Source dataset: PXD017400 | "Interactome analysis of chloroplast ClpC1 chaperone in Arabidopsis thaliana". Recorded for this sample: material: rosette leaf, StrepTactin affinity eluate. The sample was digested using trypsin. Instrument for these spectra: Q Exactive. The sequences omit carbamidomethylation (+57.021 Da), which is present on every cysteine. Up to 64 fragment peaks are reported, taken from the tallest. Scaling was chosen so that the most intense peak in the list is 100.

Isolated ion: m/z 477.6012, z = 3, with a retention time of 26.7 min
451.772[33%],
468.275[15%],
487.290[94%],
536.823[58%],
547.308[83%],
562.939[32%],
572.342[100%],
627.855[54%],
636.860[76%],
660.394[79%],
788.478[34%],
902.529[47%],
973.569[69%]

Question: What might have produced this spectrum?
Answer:
- GTEAVANKLAELSK, firm

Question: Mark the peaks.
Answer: y5 (547.308) | y6 (660.394) | y7 (788.478) | y8 (902.529) | y8(2+) (451.772) | y9 (973.569) | y9(2+) (487.290) | y10(2+) (536.823) | y11(2+) (572.342) | y12(2+) (636.860) | y12-H2O(2+) (627.855)

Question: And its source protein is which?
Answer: Phosphoglycerate kinase 2, chloroplastic (At1g56190, P50318), residues 407 to 420; number of other genes with the same peptide: 1.

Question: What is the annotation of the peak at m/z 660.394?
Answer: m/z 660.394 represents y6, namely the last 6 residues (LAELSK), charge 1+.